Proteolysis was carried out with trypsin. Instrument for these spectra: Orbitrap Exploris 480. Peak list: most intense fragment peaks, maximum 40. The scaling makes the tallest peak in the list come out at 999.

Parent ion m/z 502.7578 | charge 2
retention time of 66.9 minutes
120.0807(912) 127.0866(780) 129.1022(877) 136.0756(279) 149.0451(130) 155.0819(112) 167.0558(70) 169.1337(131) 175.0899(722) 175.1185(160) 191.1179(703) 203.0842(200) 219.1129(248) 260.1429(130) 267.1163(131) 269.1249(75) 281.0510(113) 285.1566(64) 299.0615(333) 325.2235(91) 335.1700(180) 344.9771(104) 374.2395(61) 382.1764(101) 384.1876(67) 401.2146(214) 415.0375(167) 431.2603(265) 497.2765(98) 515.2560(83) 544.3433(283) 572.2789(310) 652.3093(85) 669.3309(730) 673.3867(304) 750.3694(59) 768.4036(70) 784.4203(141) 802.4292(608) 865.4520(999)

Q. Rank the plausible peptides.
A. AMEELGNLK
P(correct): 99%
Other candidates: -

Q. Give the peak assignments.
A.
  129.1022 y1-H2O
  175.0899 a2
  203.0842 b2
  285.1566 int LGN
  374.2395 y3
  431.2603 y4
  544.3433 y5
  673.3867 y6
  784.4203 y7-H2O
  802.4292 y7